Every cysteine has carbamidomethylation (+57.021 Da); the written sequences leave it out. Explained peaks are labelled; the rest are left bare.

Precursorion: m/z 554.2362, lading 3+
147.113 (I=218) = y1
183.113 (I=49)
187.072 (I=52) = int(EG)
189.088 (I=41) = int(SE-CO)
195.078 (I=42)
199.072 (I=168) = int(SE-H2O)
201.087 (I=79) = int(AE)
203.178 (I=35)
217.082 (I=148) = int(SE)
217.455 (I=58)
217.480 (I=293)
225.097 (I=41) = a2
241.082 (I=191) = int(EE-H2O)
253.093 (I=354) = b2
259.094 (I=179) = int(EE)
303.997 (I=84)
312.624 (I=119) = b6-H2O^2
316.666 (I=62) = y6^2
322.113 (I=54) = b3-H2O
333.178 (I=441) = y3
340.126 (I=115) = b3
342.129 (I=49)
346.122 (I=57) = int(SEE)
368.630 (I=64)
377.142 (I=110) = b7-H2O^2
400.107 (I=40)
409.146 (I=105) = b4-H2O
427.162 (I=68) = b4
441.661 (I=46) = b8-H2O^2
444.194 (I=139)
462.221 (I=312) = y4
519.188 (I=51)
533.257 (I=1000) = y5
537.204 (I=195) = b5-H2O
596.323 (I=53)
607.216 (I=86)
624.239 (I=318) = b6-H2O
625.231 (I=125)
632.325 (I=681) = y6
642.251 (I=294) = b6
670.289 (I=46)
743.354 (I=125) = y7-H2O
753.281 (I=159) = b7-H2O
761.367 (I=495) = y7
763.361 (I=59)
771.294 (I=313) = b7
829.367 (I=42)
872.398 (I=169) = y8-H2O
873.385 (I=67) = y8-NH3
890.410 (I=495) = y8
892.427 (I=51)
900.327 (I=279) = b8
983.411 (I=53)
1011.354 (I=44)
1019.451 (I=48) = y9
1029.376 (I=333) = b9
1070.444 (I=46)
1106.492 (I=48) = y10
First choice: DHSSQSEEEVAEGEK (98%)
Molecular formula: C65H101N19O32; Explained intensity: 84%; Backbone bonds with an ion: 12 of 14; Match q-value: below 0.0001; Measured neutral mass: 1659.687 Da

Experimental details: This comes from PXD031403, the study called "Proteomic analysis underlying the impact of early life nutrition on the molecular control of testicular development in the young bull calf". The sample was obtained from Bos taurus. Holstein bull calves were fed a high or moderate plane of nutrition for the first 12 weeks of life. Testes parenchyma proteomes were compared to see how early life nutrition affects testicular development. The sample: material: testes parenchyma. Proteins were proteolysed with trypsin. The mass spectrometer used was Q Exactive, with HCD as the fragmentation method.